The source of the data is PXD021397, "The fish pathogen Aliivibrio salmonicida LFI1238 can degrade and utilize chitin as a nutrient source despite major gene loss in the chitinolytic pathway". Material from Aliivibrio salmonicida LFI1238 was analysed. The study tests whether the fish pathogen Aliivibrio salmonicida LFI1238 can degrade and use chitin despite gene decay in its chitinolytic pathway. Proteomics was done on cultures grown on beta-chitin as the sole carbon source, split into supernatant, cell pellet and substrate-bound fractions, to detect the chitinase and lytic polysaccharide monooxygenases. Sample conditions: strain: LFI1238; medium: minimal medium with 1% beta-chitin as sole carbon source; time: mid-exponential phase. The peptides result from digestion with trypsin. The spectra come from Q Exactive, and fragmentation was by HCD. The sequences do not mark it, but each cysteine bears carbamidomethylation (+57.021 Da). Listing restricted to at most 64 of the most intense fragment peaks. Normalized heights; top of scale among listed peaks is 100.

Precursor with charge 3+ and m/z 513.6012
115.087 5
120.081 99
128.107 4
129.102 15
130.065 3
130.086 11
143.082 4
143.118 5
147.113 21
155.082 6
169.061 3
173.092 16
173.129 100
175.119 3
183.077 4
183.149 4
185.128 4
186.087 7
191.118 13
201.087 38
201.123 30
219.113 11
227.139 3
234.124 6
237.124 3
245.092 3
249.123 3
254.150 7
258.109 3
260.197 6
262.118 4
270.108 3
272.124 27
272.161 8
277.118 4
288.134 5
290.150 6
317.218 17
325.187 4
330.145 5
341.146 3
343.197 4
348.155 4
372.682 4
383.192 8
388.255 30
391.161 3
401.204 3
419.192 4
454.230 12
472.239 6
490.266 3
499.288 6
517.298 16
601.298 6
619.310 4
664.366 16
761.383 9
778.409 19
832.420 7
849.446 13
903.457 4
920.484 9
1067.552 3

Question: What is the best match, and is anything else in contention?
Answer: SLAEAFAANFEAGLK - confident

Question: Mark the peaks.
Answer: 147.11 -> y1 | 260.20 -> y2 | 317.22 -> y3 | 388.26 -> y4 | 517.30 -> y5 | 664.37 -> y6 | 778.41 -> y7 | 849.45 -> y8 | 920.48 -> y9 | 1067.55 -> y10 | 201.12 -> b2 | 272.16 -> b3 | 401.20 -> b4 | 472.24 -> b5 | 619.31 -> b6 | 761.38 -> b8 | 129.10 -> y1-H2O | 130.09 -> y1-NH3 | 499.29 -> y5-H2O | 832.42 -> y8-NH3 | 903.46 -> y9-NH3 | 254.15 -> b3-H2O | 383.19 -> b4-H2O | 454.23 -> b5-H2O | 601.30 -> b6-H2O | 173.13 -> a2 | 115.09 -> AA-CO internal | 143.08 -> AA internal | 173.09 -> AE-CO internal | 183.08 -> AE-H2O internal | 185.13 -> LA internal | 186.09 -> AN internal | 191.12 -> AF-CO internal | 201.09 -> AE internal | 219.11 -> AF internal | 234.12 -> NF-CO internal | 249.12 -> FE-CO internal | 258.11 -> EAG internal | 262.12 -> NF internal | 272.12 -> AEA internal | 277.12 -> FE internal | 290.15 -> AFA internal | 330.15 -> EAF-H2O internal | 348.16 -> EAF internal | 391.16 -> NFE internal | 419.19 -> AEAF internal | 120.08 -> immonium F

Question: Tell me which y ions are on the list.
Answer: y1, y2, y3, y4, y5, y6, y7, y8, y9 and y10.

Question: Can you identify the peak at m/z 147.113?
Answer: At m/z 147.113: y1, corresponding to the last residue (K), charge 1+.

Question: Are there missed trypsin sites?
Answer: None.